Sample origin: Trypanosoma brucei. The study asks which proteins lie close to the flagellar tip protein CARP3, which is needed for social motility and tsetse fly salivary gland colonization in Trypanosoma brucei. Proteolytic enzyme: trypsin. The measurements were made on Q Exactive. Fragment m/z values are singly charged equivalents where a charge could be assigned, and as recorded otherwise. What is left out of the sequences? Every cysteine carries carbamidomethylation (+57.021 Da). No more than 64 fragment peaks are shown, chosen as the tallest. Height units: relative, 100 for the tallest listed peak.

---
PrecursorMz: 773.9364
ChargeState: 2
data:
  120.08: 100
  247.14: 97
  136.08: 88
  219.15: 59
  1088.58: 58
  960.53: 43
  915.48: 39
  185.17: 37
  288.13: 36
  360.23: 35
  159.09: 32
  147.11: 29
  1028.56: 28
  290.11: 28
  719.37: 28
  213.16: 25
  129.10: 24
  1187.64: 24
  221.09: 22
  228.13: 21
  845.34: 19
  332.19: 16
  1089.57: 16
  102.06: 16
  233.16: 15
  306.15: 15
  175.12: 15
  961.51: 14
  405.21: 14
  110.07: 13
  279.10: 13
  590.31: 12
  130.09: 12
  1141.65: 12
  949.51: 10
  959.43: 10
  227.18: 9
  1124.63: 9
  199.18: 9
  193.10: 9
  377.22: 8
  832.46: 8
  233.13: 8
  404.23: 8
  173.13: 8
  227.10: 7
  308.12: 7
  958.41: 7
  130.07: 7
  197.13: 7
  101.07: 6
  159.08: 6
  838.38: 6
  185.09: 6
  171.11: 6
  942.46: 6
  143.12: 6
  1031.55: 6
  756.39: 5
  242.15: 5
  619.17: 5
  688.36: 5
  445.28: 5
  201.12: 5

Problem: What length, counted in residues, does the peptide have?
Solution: 15 residues.

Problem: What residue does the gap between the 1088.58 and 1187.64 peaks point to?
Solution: It works out to 99.06, which fits valine (V) (residue mass 99.07).

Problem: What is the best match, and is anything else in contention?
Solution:
1. VFIVGAGALGCELIK 0.99

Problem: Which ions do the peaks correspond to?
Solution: y1 = 147.11, y6 = 719.37, y7 = 832.46, y9 = 960.53, y10 = 1031.55, y11 = 1088.58, y12 = 1187.64, b2 = 247.14, b3 = 360.23, y1-H2O = 129.10, y1-NH3 = 130.09, a2 = 219.15, VGA internal = 228.13, GAL internal = 242.15, imm E = 102.06, imm F = 120.08

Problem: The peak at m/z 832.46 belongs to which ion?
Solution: The signal at m/z 832.46 is annotated y7: the last 7 residues (LGCELIK), charge 1+.

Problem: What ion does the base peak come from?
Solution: m/z 120.08, ion imm F, the immonium ion of phenylalanine.